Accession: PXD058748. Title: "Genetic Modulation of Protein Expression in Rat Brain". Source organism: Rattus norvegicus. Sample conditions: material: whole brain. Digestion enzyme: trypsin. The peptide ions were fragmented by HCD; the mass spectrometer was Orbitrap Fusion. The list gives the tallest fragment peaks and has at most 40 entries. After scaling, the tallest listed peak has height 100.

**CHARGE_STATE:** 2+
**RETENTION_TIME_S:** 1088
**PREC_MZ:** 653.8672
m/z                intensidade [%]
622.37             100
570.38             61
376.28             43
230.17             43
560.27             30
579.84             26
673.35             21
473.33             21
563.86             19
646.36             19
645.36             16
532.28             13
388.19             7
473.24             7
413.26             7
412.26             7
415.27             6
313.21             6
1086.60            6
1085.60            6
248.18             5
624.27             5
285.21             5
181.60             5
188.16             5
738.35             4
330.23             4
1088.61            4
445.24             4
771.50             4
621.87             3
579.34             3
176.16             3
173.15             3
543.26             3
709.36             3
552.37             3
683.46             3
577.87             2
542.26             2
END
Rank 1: [TMT6plex]-M[Oxidation]C[Carbamidomethyl]SIPPK[TMT6plex] [99%]
PTMs: a TMT 6/10/11-plex tag on the N-terminus, oxidation on M1, carbamidomethylation on C2 and a TMT 6/10/11-plex tag on K7; Theoretical neutral mass: 1305.7191 Da; Error: +0.6 ppm; Share of listed intensity explained: 48%; Cleavages seen: 4 of 6; Organism: Rattus norvegicus; Residues whose order the peaks leave open: M1-S3
Matched peaks: y1 = 376.28 | y2 = 473.33 | y3 = 570.38 | y4 = 683.46 | b3 = 624.27 | y3-H2O = 552.37 | b2-CH4SO = 473.24 | b3-CH4SO = 560.27 | b4-CH4SO = 673.35 | precursor-CH4SO^2 = 621.87 | precursor-NH3^2 = 645.36 | tag ion = 230.17